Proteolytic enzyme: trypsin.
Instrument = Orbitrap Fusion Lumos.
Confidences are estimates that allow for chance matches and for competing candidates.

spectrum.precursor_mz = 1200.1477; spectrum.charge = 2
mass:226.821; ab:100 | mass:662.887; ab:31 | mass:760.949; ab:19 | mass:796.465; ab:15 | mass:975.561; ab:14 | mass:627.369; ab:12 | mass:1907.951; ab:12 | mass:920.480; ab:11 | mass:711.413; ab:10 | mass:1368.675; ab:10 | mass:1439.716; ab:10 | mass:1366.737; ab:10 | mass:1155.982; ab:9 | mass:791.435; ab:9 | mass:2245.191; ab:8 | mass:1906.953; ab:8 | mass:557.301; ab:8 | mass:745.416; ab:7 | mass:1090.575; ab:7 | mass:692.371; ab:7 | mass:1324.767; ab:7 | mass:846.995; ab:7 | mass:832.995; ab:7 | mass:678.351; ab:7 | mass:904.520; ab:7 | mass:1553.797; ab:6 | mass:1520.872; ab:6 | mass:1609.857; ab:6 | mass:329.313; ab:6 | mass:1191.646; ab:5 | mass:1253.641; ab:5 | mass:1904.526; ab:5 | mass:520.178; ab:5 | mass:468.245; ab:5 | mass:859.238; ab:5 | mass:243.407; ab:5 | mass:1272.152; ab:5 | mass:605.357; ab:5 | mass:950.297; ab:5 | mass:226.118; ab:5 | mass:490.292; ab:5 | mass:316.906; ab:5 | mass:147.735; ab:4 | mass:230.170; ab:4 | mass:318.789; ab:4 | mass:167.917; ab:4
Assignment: [+304.2071]-GQAMVEIGPGLAALTEPVGER, probability 0.90
Modifications: a TMTpro tag on the N-terminus; Elemental formula: C98[13C]7H176N26[15N]2O33S; Intensity explained: 14%; Cleavages seen: 7 of 20; Measured neutral mass: 2398.281 Da
Assignments:
ion	m/z
y_5	557.301
y_14	1366.737
b_2	490.292
b_4	692.371
b_5	791.435
b_6	920.480
b_8	1090.575
precursor-NH3++	1191.646